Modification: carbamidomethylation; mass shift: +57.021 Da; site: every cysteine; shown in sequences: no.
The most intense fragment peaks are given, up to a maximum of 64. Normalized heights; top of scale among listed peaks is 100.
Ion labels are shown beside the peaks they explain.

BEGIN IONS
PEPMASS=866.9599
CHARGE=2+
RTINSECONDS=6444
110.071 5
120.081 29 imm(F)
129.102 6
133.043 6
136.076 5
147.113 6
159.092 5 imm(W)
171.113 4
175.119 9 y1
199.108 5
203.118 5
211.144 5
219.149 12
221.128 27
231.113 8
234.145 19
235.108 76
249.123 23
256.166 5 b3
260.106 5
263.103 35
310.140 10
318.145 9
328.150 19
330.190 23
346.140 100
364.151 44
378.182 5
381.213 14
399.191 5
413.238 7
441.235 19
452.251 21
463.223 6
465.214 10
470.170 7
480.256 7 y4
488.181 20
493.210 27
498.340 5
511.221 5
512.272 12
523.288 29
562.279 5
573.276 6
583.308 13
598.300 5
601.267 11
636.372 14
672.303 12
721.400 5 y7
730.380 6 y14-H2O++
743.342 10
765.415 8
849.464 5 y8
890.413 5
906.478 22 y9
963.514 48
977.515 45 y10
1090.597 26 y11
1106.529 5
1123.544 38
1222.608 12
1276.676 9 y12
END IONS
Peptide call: AALSNWIAGQAAVFGTR (prob. 99%)
Elemental formula: C78H121N23O22
Intensity explained: 17%
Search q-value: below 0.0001
Protein match: Putative oxidoreductase Rv1856c (Rv1856c, P9WGQ1)
Organism: Mycobacterium tuberculosis
Precursor neutral mass: 1731.905 Da
Likely interfering peptide: DFTFVCPTEIAAFSK [z=2] - y1 147.113, y2 234.145, b2 263.103, b3 364.151, y3 381.213, y4 452.251, b4 511.221, y5 523.288, y6 636.372, y7 765.415, y9 963.514, y10 1123.544, y11 1222.608

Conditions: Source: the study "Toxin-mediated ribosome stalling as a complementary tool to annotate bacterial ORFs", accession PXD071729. Taxon: Mycobacterium tuberculosis H37Rv. Cleavage enzyme: trypsin. Tandem mass spectra were obtained on Orbitrap Eclipse.